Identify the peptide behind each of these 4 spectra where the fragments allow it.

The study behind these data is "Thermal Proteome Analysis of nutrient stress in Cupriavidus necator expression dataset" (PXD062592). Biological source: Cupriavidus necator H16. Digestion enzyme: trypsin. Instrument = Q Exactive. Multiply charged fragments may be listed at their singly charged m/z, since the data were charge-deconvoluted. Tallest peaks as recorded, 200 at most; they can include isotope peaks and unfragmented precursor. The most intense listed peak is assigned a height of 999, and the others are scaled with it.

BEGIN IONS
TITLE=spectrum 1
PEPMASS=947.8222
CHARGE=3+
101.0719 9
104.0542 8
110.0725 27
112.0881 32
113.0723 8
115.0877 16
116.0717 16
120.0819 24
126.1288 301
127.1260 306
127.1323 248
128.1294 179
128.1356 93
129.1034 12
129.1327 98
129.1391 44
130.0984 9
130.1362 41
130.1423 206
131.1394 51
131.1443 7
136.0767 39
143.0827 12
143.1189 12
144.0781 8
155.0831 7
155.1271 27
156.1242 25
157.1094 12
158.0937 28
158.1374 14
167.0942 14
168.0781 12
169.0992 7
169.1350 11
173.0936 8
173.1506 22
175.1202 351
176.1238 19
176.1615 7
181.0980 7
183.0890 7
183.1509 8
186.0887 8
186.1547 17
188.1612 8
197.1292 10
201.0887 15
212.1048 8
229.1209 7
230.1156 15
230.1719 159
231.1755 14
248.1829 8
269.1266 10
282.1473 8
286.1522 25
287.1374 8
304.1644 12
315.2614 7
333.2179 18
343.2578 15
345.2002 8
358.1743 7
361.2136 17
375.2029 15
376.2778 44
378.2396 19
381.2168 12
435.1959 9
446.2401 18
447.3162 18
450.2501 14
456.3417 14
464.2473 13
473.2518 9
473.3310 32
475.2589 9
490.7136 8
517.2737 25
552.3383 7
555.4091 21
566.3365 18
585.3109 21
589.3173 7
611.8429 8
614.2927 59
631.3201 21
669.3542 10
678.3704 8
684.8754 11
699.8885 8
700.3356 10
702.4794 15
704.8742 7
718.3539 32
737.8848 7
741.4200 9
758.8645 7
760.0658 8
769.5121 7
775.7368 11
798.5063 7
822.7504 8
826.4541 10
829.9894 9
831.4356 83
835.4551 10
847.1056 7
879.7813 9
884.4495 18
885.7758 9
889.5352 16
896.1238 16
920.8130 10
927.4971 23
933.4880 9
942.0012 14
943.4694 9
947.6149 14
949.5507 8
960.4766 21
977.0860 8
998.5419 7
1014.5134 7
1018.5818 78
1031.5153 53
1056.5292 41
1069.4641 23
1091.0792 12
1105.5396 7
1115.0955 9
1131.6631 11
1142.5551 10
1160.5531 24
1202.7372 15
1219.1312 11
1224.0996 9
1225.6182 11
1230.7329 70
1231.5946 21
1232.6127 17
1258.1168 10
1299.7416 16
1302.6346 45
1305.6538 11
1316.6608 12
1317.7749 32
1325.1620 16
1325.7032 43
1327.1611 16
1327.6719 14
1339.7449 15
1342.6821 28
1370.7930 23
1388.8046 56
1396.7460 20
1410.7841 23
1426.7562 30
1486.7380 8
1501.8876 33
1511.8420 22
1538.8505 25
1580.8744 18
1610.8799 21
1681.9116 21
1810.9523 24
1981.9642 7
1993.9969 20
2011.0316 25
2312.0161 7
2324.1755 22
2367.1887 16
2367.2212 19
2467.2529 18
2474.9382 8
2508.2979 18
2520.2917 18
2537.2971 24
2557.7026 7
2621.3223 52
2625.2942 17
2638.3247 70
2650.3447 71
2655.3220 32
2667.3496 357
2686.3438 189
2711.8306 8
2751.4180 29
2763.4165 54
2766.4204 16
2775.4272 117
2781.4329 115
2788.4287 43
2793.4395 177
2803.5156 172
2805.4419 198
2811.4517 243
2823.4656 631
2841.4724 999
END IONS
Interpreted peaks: no assignments
Sequences that fit: unknown

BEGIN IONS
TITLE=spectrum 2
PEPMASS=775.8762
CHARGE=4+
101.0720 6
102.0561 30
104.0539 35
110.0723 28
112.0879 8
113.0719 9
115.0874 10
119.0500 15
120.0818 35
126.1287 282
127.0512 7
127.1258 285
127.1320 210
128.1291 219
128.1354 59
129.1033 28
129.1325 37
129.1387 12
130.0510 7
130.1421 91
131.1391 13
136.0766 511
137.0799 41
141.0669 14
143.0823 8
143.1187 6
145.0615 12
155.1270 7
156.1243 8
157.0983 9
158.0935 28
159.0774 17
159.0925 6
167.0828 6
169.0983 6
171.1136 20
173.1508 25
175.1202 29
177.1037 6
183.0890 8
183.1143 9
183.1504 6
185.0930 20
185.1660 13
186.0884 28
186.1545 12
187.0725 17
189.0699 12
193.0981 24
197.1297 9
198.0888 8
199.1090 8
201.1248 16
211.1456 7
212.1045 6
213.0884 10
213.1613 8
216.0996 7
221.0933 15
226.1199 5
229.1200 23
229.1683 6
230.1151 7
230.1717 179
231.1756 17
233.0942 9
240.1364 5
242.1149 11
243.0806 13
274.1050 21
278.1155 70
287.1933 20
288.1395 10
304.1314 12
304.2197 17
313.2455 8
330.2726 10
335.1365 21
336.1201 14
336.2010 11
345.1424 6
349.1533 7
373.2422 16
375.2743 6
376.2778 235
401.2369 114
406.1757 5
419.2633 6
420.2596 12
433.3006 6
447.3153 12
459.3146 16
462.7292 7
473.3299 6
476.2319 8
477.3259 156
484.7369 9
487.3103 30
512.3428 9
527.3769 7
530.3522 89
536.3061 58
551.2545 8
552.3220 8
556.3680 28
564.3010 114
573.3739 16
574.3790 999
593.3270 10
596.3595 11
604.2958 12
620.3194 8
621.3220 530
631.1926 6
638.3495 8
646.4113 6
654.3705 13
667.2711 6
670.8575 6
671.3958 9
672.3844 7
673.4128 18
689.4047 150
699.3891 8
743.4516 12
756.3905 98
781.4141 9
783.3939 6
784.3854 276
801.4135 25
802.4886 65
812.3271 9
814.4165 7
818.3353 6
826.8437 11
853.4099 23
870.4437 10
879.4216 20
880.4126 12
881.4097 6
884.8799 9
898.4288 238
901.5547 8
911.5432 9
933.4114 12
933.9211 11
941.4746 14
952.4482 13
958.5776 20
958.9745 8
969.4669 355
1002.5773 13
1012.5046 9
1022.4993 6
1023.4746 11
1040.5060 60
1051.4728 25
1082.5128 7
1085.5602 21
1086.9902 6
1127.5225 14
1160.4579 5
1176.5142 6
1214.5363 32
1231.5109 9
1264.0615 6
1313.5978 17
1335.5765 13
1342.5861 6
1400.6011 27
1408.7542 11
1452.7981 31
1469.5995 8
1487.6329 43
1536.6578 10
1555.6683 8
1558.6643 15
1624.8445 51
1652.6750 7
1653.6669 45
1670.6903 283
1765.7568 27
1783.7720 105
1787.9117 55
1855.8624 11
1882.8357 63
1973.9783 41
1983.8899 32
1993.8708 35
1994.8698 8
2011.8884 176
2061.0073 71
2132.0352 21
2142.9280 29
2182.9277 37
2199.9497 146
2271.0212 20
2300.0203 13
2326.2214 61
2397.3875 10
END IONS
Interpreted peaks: y1 +K[TMT6plex] 376.2778 | y2 +T 477.3259 | y3 +P 574.3790 | y4 +D 689.4047 | y5 +L 802.4886 | y6 +V 901.5547 | y7 +G 958.5776 | y13 1624.8445 | y14 +Y 1787.9117 | y15^2+ +E 958.9745 | y16 +G 1973.9783 | y17 +S 2061.0073 | y18 +A 2132.0352 | b1 +[TMT6plex]-G 287.1933 | b2 +N 401.2369 | b3 +Y 564.3010 | b4 +G 621.3220 | b5 +Y 784.3854 | b6 +N 898.4288 | b7 +A 969.4669 | b8 +A 1040.5060 | b9 +S 1127.5225 | b11 +GE 1313.5978 | b14 +YGD[Cation:Na] 1670.6903 | b15 +L 1783.7720 | b16 +V 1882.8357 | b17 +E 2011.8884 | b18 +M 2142.9280 | b19 +G 2199.9497 | y2-18 459.3146 | y3-18 556.3680 | y4-18 671.3958 | y4-17 672.3844 | y4-18^2+ 336.2010 | b4-17 604.2958 | b6-18 880.4126 | b7-17 952.4482 | b8-18 1022.4993 | b8-17 1023.4746 | b14-18 1652.6750 | b14-17 1653.6669 | b15-18 1765.7568 | b17-18 1993.8708 | b19-17 2182.9277 | a2 373.2422 | a3 536.3061 | a4 593.3270 | a5 756.3905 | a7 941.4746 | a8 1012.5046 | a17 1983.8899 | int(AA-28) 115.0874 | int(SG-18) 127.0512 | int(GV-28) 129.1033 | int(AS-18) 141.0669 | int(AA) 143.0823 | int(SG) 145.0615 | int(GV) 157.0983 | int(NA-28) 158.0935 | int(AS) 159.0774 | int(PT-28) 171.1136 | int(DP-28) 185.0930 | int(LV-28) 185.1660 | int(NA) 186.0884 | int(GE) 187.0725 | int(MG) 189.0699 | int(YG-28) 193.0981 | int(ASG-18) 198.0888 | int(PT) 199.1090 | int(VE-28) 201.1248 | int(AAS-18) 212.1045 | int(DP) 213.0884 | int(LV) 213.1613 | int(ASG) 216.0996 | int(YG) 221.0933 | int(VE) 229.1200 | int(AAS) 230.1151 | int(SGE) 274.1050 | int(NY) 278.1155 | int(MGV) 288.1395 | int(NYG) 335.1365 | int(ASGE) 345.1424 | int(YNA) 349.1533 | int(GYNA) 406.1757 | imm E 102.0561 | imm M 104.0539 | imm Y 136.0766 | cleaved tag 230.1717 | reporter 126.1287 | reporter 127.1258 | reporter 127.1320 | reporter 128.1291 | reporter 128.1354 | reporter 129.1325 | reporter 129.1387 | reporter 130.1421 | reporter 131.1391 | imm Y M+1 137.0799 | cleaved tag M+1 231.1756 | b6-18 M+1 881.4097 | b17-18 M+1 1994.8698
Sequences that fit: {"[TMT6plex]-GNYGYNAASGEYGDLVEMGVLDPTK[TMT6plex] and a sodium ion in place of a proton (+21.982 Da), position not fixed by the fragments": 0.90}

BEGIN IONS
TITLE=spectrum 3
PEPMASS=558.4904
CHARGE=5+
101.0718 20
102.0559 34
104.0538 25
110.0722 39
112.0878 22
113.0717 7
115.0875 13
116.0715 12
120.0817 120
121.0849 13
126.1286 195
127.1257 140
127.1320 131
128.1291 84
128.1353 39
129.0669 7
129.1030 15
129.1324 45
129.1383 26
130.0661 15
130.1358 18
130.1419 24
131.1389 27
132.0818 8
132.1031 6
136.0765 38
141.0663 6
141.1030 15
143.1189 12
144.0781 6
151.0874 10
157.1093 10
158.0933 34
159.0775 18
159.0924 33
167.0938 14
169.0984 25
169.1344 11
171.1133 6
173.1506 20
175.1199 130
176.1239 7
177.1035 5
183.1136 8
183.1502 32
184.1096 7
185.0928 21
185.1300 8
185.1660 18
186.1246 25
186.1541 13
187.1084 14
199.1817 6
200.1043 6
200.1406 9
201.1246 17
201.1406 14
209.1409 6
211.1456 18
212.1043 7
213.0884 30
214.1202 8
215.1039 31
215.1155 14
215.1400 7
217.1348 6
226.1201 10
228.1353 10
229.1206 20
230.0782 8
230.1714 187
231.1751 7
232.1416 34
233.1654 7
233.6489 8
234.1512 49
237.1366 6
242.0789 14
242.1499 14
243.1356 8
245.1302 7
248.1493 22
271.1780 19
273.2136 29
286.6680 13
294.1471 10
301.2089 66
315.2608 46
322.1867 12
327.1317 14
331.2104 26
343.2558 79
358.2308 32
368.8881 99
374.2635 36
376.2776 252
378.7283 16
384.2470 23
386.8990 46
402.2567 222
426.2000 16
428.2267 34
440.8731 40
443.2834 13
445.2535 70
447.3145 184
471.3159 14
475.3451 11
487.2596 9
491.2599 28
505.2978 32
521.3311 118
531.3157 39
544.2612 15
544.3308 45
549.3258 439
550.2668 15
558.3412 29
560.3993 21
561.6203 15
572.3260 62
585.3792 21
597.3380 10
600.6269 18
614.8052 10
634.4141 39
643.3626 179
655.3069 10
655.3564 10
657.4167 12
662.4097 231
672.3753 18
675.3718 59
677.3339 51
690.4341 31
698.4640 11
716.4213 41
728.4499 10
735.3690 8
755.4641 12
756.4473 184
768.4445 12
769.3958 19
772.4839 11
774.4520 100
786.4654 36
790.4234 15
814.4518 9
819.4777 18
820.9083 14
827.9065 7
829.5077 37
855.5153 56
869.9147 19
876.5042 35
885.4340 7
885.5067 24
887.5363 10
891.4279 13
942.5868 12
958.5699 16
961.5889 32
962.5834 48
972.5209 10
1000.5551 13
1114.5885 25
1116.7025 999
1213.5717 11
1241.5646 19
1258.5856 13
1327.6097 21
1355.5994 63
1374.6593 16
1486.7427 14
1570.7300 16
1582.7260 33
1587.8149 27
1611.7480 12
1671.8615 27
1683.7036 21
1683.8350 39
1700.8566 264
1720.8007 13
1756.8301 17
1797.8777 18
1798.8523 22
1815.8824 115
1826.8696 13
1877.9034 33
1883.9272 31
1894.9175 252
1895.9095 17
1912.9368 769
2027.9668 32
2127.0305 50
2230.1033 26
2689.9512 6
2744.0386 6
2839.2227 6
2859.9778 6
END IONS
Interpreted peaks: no assignments
Sequences that fit: unidentified

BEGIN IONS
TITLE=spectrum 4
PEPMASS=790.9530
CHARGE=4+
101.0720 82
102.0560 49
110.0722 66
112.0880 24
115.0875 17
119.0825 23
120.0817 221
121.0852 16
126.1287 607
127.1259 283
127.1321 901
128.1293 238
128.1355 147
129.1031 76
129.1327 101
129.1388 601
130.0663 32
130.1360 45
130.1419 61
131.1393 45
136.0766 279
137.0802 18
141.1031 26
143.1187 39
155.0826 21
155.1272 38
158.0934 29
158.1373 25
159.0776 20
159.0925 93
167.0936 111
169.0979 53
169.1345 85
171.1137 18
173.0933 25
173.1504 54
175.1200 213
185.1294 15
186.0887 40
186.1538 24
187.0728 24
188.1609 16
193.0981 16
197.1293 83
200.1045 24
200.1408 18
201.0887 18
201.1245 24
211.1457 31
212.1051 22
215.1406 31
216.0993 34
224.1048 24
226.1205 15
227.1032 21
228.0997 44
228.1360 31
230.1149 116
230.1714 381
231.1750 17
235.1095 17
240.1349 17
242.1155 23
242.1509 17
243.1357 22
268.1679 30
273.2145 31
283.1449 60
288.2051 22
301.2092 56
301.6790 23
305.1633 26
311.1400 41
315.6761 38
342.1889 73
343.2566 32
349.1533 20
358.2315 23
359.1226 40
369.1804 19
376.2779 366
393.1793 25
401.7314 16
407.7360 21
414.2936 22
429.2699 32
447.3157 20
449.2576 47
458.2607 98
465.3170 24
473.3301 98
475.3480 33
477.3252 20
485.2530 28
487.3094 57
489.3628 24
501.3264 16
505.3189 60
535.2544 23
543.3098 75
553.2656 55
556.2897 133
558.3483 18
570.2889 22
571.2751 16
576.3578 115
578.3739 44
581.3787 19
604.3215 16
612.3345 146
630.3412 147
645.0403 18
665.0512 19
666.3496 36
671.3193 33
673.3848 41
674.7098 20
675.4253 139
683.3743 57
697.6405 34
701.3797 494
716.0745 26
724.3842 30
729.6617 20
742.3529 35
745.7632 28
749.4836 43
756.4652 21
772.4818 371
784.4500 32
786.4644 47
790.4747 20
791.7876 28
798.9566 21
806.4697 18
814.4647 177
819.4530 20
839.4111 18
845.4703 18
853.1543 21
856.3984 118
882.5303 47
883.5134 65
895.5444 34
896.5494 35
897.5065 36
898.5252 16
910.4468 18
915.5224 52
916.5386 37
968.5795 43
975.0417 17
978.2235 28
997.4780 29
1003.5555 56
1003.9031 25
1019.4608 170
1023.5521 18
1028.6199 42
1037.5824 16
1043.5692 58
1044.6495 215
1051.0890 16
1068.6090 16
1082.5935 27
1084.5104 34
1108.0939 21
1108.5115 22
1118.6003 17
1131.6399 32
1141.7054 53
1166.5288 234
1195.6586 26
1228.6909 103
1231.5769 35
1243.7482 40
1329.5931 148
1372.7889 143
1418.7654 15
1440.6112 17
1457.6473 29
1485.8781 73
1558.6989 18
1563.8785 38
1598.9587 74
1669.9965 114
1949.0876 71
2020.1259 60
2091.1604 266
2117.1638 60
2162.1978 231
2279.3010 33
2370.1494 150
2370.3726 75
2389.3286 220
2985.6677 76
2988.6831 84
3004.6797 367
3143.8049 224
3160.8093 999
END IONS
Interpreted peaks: no assignments
Sequences that fit: no confident match